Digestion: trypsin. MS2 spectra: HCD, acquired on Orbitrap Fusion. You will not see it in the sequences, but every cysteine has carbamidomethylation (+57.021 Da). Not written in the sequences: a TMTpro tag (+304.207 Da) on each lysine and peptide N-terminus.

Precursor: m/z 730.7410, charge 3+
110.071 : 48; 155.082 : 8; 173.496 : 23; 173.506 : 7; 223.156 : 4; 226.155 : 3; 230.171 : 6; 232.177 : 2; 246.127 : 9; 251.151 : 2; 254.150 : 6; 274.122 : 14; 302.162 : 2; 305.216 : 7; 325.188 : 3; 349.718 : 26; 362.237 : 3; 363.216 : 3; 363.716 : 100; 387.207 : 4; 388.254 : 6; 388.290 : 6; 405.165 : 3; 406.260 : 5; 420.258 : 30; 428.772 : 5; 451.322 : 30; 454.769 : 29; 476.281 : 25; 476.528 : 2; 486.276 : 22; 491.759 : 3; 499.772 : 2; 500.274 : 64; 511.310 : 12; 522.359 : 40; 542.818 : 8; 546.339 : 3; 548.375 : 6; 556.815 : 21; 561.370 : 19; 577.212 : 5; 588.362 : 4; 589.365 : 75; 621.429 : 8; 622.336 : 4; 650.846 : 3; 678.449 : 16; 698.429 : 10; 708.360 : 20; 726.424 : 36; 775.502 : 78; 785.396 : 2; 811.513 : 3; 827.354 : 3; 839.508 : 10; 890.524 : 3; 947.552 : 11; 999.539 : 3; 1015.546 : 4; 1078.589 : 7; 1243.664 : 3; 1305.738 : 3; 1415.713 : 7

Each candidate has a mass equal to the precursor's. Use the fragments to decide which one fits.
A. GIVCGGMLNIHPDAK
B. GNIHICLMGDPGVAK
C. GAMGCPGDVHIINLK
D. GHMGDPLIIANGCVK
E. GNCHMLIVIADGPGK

B (GNIHICLMGDPGVAK). The b and y ion matches total 3 for A, 25 for B, 3 for C, 2 for D and 3 for E.

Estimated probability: 99%
Ion assignments:
mz,ion
110.071,immonium H
155.082,internal PG
223.156,internal IH-CO
246.127,internal IC-CO
251.151,internal IH
254.150,internal PGV
274.122,internal IC
305.216,whole tag
325.188,internal PGVA
362.237,b1
363.716,b4(2+)
387.207,internal ICL
388.254,y5(2+)
405.165,internal CLM
420.258,b5(2+)
451.322,y1
476.281,b2
491.759,b6-NH3(2+)
500.274,b6(2+)
522.359,y2
556.815,b7(2+)
561.370,a3
589.365,b3
621.429,y3
622.336,b8(2+)
650.846,b9(2+)
678.449,y4
698.429,a4
708.360,b10(2+)
726.424,b4
775.502,y5
785.396,b12(2+)
811.513,a5
839.508,b5
890.524,y6
947.552,y7
999.539,b6
1078.589,y8
1243.664,b8
1415.713,b10